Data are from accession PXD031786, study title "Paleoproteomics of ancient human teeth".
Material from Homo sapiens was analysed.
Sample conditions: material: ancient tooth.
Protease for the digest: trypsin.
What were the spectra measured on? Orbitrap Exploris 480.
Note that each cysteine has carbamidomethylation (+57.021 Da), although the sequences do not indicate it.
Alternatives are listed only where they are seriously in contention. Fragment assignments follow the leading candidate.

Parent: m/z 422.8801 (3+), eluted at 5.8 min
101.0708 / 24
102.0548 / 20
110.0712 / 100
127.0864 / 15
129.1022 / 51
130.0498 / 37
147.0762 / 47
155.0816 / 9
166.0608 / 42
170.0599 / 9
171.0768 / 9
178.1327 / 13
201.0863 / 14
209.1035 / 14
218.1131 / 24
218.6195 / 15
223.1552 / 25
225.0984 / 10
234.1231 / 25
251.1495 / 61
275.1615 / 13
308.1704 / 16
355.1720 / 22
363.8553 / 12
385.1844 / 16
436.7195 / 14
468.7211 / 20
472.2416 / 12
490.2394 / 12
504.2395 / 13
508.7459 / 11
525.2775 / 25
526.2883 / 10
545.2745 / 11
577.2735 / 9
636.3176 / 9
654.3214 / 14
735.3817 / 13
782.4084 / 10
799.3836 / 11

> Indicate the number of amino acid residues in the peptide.
Its length is 11 residues.

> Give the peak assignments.
* 147.0762 = y1
* 218.1131 = y2
* 355.1720 = y3
* 525.2775 = y5
* 654.3214 = y6
* 782.4084 = y7
* 508.7459 = y9++
* 577.2735 = y10++
* 385.1844 = y10+++
* 251.1495 = b2
* 130.0498 = y1-NH3
* 201.0863 = y2-NH3
* 545.2745 = y10-CH4SO++
* 735.3817 = b7-CH4SO
* 223.1552 = a2
* 209.1035 = internal-HA
* 225.0984 = internal-HS
* 308.1704 = internal-GIH
* 101.0708 = imm(Q)
* 102.0548 = imm(E)
* 110.0712 = imm(H)

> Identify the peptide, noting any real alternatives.
#1 LHSM(ox)KEGIHAQ (prob. 0.99)